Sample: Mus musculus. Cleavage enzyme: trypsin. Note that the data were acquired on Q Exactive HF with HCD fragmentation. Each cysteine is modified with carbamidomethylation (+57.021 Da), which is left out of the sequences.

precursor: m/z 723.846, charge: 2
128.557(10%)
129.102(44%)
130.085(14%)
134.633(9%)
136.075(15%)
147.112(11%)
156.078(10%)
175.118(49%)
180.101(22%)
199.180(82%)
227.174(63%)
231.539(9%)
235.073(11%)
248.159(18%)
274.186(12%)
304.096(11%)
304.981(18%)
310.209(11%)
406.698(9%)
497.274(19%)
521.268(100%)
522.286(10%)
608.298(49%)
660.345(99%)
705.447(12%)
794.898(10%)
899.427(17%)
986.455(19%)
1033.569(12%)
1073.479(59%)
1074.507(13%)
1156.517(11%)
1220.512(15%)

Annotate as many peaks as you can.
147.11  y1+
521.27  y5+
608.30  y6+
899.43  y8+
986.46  y9+
1073.48  y10+
1220.51  y11+
227.17  b2+
129.10  y1-H2O+
130.09  y1-NH3+
1156.52  y11-CH4SO+
310.21  b3-CH4SO+
199.18  a2+
235.07  int(M(+15.99)S)
136.08  imm. Y

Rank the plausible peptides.
1. LLM(+15.99)SSYQSPGGYK: 99%